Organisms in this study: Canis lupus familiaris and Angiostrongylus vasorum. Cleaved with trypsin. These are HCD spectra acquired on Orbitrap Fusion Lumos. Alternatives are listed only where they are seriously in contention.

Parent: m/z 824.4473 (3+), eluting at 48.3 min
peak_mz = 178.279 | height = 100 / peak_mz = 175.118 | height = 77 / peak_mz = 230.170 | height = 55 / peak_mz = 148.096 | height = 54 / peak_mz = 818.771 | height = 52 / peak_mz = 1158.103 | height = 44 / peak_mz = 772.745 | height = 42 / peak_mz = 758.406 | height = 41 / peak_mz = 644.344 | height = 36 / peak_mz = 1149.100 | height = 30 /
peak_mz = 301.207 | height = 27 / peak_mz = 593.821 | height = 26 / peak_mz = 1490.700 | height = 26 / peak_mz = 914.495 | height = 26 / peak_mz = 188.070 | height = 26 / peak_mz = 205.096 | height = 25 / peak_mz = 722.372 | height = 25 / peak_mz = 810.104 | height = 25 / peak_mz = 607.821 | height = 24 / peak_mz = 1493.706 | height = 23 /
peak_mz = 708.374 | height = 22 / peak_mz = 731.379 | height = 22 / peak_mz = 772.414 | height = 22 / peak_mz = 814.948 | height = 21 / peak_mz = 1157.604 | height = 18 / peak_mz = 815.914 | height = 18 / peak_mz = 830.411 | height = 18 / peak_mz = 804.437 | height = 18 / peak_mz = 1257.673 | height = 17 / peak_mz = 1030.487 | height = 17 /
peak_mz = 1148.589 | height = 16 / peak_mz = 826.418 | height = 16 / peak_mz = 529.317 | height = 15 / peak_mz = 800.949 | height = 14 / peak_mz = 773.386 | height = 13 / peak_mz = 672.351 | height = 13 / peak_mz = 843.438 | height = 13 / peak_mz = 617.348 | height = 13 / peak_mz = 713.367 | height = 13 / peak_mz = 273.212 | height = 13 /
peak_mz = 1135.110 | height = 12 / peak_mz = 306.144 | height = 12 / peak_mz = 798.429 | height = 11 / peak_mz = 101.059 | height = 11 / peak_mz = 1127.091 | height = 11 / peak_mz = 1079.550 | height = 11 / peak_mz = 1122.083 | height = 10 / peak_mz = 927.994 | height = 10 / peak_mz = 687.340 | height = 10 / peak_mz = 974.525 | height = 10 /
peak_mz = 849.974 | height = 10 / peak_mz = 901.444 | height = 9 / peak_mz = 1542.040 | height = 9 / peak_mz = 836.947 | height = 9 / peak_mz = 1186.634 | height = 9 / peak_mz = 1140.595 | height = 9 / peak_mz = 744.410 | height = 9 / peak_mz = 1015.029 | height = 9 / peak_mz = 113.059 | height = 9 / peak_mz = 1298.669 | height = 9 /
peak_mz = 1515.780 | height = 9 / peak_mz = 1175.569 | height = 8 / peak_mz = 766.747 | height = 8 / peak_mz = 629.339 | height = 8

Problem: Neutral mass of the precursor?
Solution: Taking the proton mass 1.00728 off the m/z and then multiplying by 3 gives 2470.320 Da.

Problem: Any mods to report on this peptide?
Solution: The answer is yes: a TMT 6/10/11-plex tag on the N-terminus and a TMT 6/10/11-plex tag on K10.

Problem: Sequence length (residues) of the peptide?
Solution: It contains 18 residues.

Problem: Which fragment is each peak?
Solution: [(175.118, "y1"), (230.170, "intact tag"), (818.771, "prec-NH3^3"), (758.406, "b10^2"), (644.344, "b4"), (1149.100, "b17^2"), (301.207, "b1"), (914.495, "y14^2"), (814.948, "b11^2"), (830.411, "b6"), (1030.487, "b8"), (826.418, "y7-NH3"), (529.317, "b3"), (773.386, "b5"), (843.438, "y7"), (617.348, "y5"), (273.212, "a1"), (927.994, "b13^2"), (849.974, "y13^2"), (901.444, "b7"), (1140.595, "b17-NH3^2")]

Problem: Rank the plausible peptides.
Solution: (tmt)-AVEDEGAEQK(tmt)IPEATNRR
ID confidence: confident, 99%